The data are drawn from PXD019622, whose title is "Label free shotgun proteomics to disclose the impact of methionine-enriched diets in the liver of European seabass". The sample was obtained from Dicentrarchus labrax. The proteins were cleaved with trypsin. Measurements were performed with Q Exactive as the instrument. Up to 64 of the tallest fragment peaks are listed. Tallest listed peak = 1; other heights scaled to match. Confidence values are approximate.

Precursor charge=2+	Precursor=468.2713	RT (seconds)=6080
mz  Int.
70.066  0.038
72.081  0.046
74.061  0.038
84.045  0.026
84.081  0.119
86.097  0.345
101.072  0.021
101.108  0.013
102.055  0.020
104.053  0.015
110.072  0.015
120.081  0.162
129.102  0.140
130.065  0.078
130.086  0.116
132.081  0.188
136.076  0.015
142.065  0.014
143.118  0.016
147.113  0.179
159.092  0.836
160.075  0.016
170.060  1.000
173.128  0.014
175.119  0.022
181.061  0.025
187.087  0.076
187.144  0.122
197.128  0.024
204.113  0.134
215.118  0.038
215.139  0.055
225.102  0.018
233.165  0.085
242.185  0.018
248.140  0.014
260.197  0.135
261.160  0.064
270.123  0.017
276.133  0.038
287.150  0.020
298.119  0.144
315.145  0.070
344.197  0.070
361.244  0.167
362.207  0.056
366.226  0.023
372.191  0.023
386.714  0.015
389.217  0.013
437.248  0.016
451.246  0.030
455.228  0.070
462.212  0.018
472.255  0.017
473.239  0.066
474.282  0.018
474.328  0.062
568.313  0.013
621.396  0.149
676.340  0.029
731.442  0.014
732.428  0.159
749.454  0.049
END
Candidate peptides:
#1 WQFITLK: 99%
Molecular formula: C47H70N10O10
Precursor error: +0.4 ppm
Share of listed intensity explained: 63%
Bonds covered: 6 of 6
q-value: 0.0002
Protein: Leucine--tRNA ligase, cytoplasmic (LOC127363473, A0A8C4GK88)
Residues the ladder does not order: none
Fragment matches: 74.061 (Imm-T), 84.045 (Imm-Q-17), 84.081 (Imm-K-17), 86.097 (Imm-L/I), 101.072 (Imm-Q), 101.108 (Imm-K), 120.081 (Imm-F), 129.102 (y1-18), 130.086 (y1-17), 147.113 (y1), 159.092 (Imm-W), 187.144 (IT-28 internal), 197.128 (IT-18 internal), 215.139 (IT internal), 233.165 (FI-28 internal), 242.185 (y2-18), 248.140 (QF-28 internal), 260.197 (y2), 261.160 (FI internal), 276.133 (QF internal), 287.150 (a2), 298.119 (b2-17), 315.145 (b2), 344.197 (FIT-18 internal), 361.244 (y3), 362.207 (FIT internal), 366.226 (y6-18^2), 389.217 (QFI internal), 462.212 (b3), 474.328 (y4), 621.396 (y5), 676.340 (b5), 731.442 (y6-18), 732.428 (y6-17), 749.454 (y6)